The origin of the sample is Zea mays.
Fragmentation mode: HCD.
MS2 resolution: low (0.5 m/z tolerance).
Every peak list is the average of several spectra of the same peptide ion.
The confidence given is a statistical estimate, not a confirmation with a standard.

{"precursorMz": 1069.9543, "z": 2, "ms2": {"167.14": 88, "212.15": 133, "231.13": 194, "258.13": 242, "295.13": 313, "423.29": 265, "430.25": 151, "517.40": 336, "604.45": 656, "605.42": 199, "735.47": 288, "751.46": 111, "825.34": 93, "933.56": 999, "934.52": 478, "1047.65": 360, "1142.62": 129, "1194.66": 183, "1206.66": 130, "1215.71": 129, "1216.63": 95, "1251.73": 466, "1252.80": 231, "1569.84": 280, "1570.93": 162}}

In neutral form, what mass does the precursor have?
The calculation (m/z − 1.00728) × 2 returns 2137.894 Da.

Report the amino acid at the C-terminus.
K, lysine.

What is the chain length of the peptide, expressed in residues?
20 residues in total.

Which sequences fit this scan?
M[Oxidation]M[Oxidation]QM[Oxidation]GGGFGFNPTMSLGAEK
Certainty: 0.99
Other contenders: none close

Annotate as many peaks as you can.
517.40 y5 | 604.45 y6 | 735.47 y7 | 933.56 y9 | 1047.65 y10 | 1194.66 y11 | 1251.73 y12 | 1569.84 y16 | 295.13 b2 | 423.29 b3 | 1206.66 b11 | 605.42 y6 isotope | 934.52 y9 isotope | 1252.80 y12 isotope | 1570.93 y16 isotope

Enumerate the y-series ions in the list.
y5, y6, y7, y9, y10, y11, y12 and y16.

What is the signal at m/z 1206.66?
The signal at m/z 1206.66 corresponds to b11, namely the first 11 residues (MMQMGGGFGFN), charge 1+.

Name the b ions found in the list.
b2, b3 and b11.